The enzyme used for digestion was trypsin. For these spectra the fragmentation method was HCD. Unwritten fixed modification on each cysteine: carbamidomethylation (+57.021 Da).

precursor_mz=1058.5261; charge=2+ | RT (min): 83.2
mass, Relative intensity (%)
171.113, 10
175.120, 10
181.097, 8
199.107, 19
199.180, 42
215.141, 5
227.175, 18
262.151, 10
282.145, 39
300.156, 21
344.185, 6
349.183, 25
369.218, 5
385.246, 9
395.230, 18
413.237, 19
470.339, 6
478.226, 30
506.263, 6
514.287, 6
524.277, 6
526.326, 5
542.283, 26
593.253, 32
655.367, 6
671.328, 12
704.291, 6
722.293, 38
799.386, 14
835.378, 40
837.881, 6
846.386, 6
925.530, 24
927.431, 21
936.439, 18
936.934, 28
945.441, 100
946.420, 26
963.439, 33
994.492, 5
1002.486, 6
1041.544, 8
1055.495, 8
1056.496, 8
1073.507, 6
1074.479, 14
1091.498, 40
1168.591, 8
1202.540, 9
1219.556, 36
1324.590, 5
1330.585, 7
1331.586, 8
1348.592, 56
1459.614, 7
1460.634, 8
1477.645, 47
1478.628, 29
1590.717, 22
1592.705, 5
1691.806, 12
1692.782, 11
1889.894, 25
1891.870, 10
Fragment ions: y(1) = 175.120; y(2) = 262.151; y(3) = 349.183; y(4) = 478.226; y(5) = 593.253; y(6) = 722.293; y(7) = 835.378; y(8) = 963.439; y(9) = 1091.498; y(10) = 1219.556; y(11) = 1348.592; y(12) = 1477.645; y(13) = 1590.717; y(14)^2 = 846.386; y(16) = 1889.894; y(16)^2 = 945.441; b(2) = 227.175; b(5) = 526.326; y(6)-18 = 704.291; y(8)-17 = 946.420; y(9)-17 = 1074.479; y(10)-17 = 1202.540; y(11)-18 = 1330.585; y(11)-17 = 1331.586; y(12)-18 = 1459.614; y(12)-17 = 1460.634; y(14)-17^2 = 837.881; y(16)-18^2 = 936.439; y(16)-17^2 = 936.934; a(2) = 199.180; internal PT-28 = 171.113; internal PT-18 = 181.097; internal PT = 199.107; internal TL = 215.141; internal PTT-18 = 282.145; internal PTT = 300.156; internal TLE = 344.185; internal IPTT = 413.237; internal PTTLE = 542.283; internal PTTLEE = 671.328
Best hit: IIPTTLEEQQQLEDESSR (confidence 99%)
Mods: none
Chemical formula: C88H146N24O36
Calculated mass: 2115.0332 Da
Bonds covered: 15 of 17
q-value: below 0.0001
Observed mass: 2115.038 Da
Stretches of unproven order: P3-T4